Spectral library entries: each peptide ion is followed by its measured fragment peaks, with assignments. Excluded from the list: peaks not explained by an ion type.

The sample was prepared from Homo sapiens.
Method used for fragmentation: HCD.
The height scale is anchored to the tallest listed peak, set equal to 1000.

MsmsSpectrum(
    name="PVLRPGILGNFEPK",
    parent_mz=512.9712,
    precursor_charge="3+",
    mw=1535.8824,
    MZ=[1071.589, 1017.623, 903.579, 804.427, 733.474, 720.925, 720.424, 705.479, 691.342, 671.391, 670.890, 620.389, 466.317, 355.199, 244.166, 226.156, 197.129, 169.134, 147.113, 130.087, 129.103, 120.081],
    y=[64, 131, 100, 79, 306, 332, 262, 200, 323, 407, 405, 123, 72, 125, 1000, 201, 107, 401, 184, 63, 189, 236],
    assignment=["y10", "b10", "b9", "y7", "b7", "y13 2+ iso1", "y13 2+", "a7", "y6", "y12 2+ iso1", "y12 2+", "b6", "b4", "y3-H2O", "y2", "y2-H2O", "b2", "a2", "y1", "y1-NH3", "y1-H2O", "imm F"]
)
Estimated confidence: 0.99

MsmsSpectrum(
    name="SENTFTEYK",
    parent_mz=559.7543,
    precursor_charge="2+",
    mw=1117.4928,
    MZ=[902.428, 885.404, 884.416, 788.384, 687.337, 540.267, 439.220, 310.177, 244.094, 217.082, 216.098, 199.072, 189.087, 147.113, 136.076, 130.087, 129.103, 120.081, 102.056],
    y=[494, 162, 94, 218, 226, 268, 83, 321, 57, 584, 113, 68, 1000, 505, 157, 224, 309, 164, 134],
    assignment=["y7", "y7-NH3", "y7-H2O", "y6", "y5", "y4", "y3", "y2", "internal EN", "b2", "internal NT", "b2-H2O", "a2", "y1", "imm Y", "y1-NH3", "y1-H2O", "imm F", "imm E"]
)
Estimated confidence: 0.99